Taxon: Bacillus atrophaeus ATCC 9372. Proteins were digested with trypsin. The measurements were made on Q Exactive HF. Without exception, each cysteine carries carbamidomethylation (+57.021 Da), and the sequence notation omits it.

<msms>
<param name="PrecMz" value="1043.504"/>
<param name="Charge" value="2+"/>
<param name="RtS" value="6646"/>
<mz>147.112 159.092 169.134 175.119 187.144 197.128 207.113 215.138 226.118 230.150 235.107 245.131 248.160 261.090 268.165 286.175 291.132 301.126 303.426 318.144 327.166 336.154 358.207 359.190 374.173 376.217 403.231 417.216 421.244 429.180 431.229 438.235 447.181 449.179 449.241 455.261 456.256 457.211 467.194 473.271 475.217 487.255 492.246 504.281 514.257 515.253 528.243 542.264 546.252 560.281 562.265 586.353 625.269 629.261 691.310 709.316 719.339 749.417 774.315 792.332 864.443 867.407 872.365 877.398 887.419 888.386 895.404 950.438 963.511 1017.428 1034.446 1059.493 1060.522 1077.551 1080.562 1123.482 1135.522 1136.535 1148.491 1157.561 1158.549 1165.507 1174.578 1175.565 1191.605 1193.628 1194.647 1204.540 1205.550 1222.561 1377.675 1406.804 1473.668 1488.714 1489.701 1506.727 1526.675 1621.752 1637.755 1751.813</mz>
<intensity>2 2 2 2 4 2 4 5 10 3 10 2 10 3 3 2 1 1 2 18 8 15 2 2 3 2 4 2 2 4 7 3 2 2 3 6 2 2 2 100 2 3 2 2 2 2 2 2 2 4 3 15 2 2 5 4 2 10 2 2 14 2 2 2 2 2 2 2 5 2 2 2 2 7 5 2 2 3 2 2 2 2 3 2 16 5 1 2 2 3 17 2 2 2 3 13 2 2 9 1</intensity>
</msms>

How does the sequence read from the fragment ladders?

Precursor record: m/z 1043.504 | charge 2+ | neutral mass 2084.993 Da.

Starting from water plus a proton (19.018), the y series reads from the C-terminus:
y1 147.112: +128.094 = K
y2 248.160: +101.048 = T
y3 376.217: +128.057 = Q
y4 473.271: +97.054 = P
y5 586.353: +113.082 = L/I
y6 749.417: +163.064 = Y
y7 864.443: +115.026 = D
y8 963.511: +99.068 = V
y9 1077.551: +114.040 = N
y10 1191.605: +114.054 = N
y11 1377.675: +186.070 = W
y12 1506.727: +129.052 = E
y13 1637.755: +131.028 = M
From the last y ion to the intact peptide (MH+): 448.25 = residues not identified by this step

b ions: N-terminus first, starting mass one proton (1.007):
b2 235.107: +234.100 = possibly A + Y, or F + S, or H + P
b3 336.154: +101.047 = T
b4 449.241: +113.087 = L/I
b6 709.316: +260.075 = possibly E + M
b7 895.404: +186.088 = W
b9 1123.482: +228.078 = possibly M + P, or N + N
b10 1222.561: +99.079 = V

That gives <234.100>TLMEWNNVDYLPQTK; these steps do not settle the rest. L stands for leucine or isoleucine, which have the same mass.

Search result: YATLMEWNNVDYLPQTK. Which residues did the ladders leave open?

YA accounts for the 234.100 gap (calc. 234.100).
Whole peptide: calculated 2084.988 Da, measured 2084.993.

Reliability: 99%
Fragment annotation: 147.11 is y1, 248.16 is y2, 376.22 is y3, 473.27 is y4, 586.35 is y5, 749.42 is y6, 864.44 is y7, 963.51 is y8, 1077.55 is y9, 1191.61 is y10, 1377.68 is y11, 1506.73 is y12, 1637.76 is y13, 235.11 is b2, 336.15 is b3, 449.24 is b4, 709.32 is b6, 895.40 is b7, 1123.48 is b9, 1222.56 is b10, 230.15 is y2-H2O, 358.21 is y3-H2O, 359.19 is y3-NH3, 455.26 is y4-H2O, 1060.52 is y9-NH3, 1174.58 is y10-NH3, 1488.71 is y12-H2O, 1489.70 is y12-NH3, 867.41 is y14-NH3++, 318.14 is b3-H2O, 431.23 is b4-H2O, 562.27 is b5-H2O, 691.31 is b6-H2O, 877.40 is b7-H2O, 1204.54 is b10-H2O, 207.11 is a2, 421.24 is a4, 187.14 is int(TL-CO), 197.13 is int(TL-H2O), 215.14 is int(TL), 226.12 is int(PQ), 245.13 is int(LM), 261.09 is int(ME), 268.17 is int(ATL-H2O), 286.18 is int(ATL), 301.13 is int(WN), 327.17 is int(PQT), 374.17 is int(LME), 417.22 is int(ATLM), 475.22 is int(TLME), 159.09 is immonium W, 1205.55 is b10-H2O isotope